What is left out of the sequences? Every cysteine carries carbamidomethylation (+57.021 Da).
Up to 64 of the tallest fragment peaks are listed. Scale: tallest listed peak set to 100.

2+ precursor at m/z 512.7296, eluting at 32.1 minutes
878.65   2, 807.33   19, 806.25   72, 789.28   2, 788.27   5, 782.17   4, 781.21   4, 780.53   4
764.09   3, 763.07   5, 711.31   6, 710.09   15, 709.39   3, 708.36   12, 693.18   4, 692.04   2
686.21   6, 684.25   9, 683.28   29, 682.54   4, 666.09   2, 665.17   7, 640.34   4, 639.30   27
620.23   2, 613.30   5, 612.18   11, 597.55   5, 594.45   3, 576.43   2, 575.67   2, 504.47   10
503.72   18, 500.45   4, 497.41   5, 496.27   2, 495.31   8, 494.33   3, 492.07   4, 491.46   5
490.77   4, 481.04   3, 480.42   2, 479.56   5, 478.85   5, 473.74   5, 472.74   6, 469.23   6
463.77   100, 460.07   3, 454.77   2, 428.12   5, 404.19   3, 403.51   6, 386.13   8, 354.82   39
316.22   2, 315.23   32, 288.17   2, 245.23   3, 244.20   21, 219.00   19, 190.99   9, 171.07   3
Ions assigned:
244.20 y2 +PK
315.23 y3 +A
428.12 y4 +L
639.30 y6 +PN
806.25 y7 +S[Phospho]
219.00 b2 +SM
386.13 b3 +S[Phospho]
710.09 b6 +PNL
781.21 b7 +A
708.36 y7-H3PO4
788.27 y7-H2O
354.82 y7-H3PO4++
288.17 b3-H3PO4
612.18 b6-H3PO4
693.18 b6-NH3
683.28 b7-H3PO4
190.99 a2
463.77 precursor-H3PO4++
503.72 precursor-H2O++
504.47 precursor-NH3++
613.30 b6-H3PO4 M+1
640.34 y6 M+1
684.25 b7-H3PO4 M+1
709.39 y7-H3PO4 M+1
807.33 y7 M+1
Leading candidate: SMS[Phospho]PNLAPK
Confidence in the match: high
Precursor error: -1.4 ppm
Explained intensity: 76%
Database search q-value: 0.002
From protein: Pre-mRNA cleavage complex 2 protein Pcf11 (Pcf11, G3X9Z4)
Observed mass: 1023.445 Da
Residues the ladder does not order: S1-M2, P4-N5, P8-K9

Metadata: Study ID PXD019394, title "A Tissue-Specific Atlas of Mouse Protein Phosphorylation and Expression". The sample derives from Mus musculus. The protein sample was treated with trypsin for digestion. MS2 spectra: CID, acquired on LTQ Orbitrap. The fragment scans are low resolution (about ±0.5 m/z).